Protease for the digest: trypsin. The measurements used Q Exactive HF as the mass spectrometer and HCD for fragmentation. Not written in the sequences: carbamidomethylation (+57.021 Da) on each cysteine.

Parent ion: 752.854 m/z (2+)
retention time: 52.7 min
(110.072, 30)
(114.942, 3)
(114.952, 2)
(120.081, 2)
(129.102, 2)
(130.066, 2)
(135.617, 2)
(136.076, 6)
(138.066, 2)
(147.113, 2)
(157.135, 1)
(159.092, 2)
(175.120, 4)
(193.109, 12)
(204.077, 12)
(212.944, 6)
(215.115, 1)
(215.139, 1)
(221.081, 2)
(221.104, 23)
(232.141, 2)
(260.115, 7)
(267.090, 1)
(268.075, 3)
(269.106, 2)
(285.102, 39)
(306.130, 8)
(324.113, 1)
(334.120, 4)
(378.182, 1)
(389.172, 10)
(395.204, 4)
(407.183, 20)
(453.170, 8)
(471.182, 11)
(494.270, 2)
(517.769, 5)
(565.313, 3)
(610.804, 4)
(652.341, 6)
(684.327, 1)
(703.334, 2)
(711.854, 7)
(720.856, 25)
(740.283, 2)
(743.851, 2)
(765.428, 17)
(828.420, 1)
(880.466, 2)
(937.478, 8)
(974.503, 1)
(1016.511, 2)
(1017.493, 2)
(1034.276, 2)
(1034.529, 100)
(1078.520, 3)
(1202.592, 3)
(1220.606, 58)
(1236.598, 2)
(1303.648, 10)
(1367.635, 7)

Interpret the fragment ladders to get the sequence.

Precursor (2+) at m/z 752.854: neutral mass 1503.693 Da.

From a start of water plus a proton (19.018), the y ions read from the C-terminal end:
y1 175.120: +156.102 = R
y2 232.141: +57.021 = G
y3 395.204: +163.063 = Y
y4 494.270: +99.066 = V
y5 565.313: +71.043 = A
y6 652.341: +87.028 = S
y7 765.428: +113.087 = L/I
y9 937.478: +172.050 = tentatively D + G, order unknown
y10 1034.529: +97.051 = P
y11 1220.606: +186.077 = W
y12 1367.635: +147.029 = M(+15.99)
Mass difference, last y ion to MH+: 137.07 = H

b ladder from the N-terminus, baseline proton = 1.007:
b2 285.102: +284.095 = tentatively H + M(+15.99), order unknown
b3 471.182: +186.080 = W
b 740.283: +269.101 = a gap, left open

These singly charged ions give only part of the sequence: HM[Oxidation]WP{172.050}LSAVYGR. Each L may be isoleucine.

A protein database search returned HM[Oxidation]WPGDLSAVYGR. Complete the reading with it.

GD weighs 172.048, for the gap of 172.050.
The peptide's calculated mass is 1503.693 Da.

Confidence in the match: 0.99
Peak identities: [(110.072, "imm. H"), (136.076, "imm. Y"), (159.092, "imm. W"), (175.120, "y1"), (215.115, "y2-NH3"), (221.104, "b2-CH4SO"), (232.141, "y2"), (267.090, "b2-H2O"), (285.102, "b2"), (306.130, "internal M[Oxidation]W-CO"), (334.120, "internal M[Oxidation]W"), (378.182, "y3-NH3"), (395.204, "y3"), (407.183, "b3-CH4SO"), (453.170, "b3-H2O"), (471.182, "b3"), (494.270, "y4"), (517.769, "y10^2"), (565.313, "y5"), (610.804, "y11^2"), (652.341, "y6"), (684.327, "y12^2"), (720.856, "parent-CH4SO^2"), (740.283, "b6"), (743.851, "parent-H2O^2"), (765.428, "y7"), (937.478, "y9"), (1016.511, "y10-H2O"), (1017.493, "y10-NH3"), (1034.529, "y10"), (1202.592, "y11-H2O"), (1220.606, "y11"), (1303.648, "y12-CH4SO"), (1367.635, "y12")]